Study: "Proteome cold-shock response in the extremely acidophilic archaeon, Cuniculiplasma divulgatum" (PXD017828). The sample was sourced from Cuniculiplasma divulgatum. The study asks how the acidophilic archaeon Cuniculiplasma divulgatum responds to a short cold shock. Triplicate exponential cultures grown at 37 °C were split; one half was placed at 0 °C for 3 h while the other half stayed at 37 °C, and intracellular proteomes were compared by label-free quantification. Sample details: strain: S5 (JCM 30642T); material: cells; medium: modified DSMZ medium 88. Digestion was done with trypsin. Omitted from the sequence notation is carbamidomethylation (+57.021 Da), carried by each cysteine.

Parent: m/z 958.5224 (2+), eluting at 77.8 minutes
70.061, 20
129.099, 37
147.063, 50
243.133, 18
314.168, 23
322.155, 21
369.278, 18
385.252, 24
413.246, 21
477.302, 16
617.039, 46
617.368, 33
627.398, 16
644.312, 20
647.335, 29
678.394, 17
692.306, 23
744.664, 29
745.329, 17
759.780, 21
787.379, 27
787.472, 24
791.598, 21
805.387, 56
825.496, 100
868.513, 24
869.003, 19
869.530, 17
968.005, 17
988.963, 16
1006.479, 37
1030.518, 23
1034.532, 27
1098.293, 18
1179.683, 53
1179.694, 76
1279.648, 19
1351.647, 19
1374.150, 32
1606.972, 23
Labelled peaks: 787.472 (y8)
Ranked matches:
1) VFQGQDDLLLQALSIGAK (60%)